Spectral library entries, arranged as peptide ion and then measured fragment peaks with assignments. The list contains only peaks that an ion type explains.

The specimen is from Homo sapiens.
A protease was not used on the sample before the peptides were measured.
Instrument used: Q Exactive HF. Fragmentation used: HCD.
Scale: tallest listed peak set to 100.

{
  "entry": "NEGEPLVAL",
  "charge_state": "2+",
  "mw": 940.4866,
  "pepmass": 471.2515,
  "masses": [70.066, 72.082, 84.045, 86.097, 87.056, 102.056, 132.102, 143.118, 159.077, 171.113, 183.150, 185.129, 187.072, 203.139, 211.144, 216.098, 227.103, 244.093, 284.124, 301.114, 430.157, 640.296],
  "heights": [18, 35, 5, 100, 4, 6, 57, 26, 4, 16, 4, 5, 11, 24, 10, 6, 4, 10, 8, 4, 8, 6],
  "label": ["Imm-P", "Imm-V", "Imm-E-H2O", "Imm-L/I", "a1", "Imm-E", "y1", "int(VA-CO)", "int(EG-CO)", "int(VA)", "int(PL-CO)", "y2-H2O", "int(EG)", "y2", "int(PL)", "a2", "int(EP)", "b2", "int(GEP)", "b3", "b4", "b6"]
}
Probability correct: 99%

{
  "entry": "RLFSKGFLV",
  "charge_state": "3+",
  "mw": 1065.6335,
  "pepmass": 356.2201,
  "masses": [84.081, 86.097, 118.087, 120.081, 270.193, 336.203, 417.261, 418.742, 504.292, 632.389, 689.412],
  "heights": [28, 95, 100, 47, 9, 22, 8, 10, 9, 17, 5],
  "label": ["Imm-K-NH3", "Imm-L/I", "y1", "Imm-F", "b2", "b6-H2O 2+", "b3", "b7 2+", "b4", "b5", "b6"]
}
Probability correct: 99%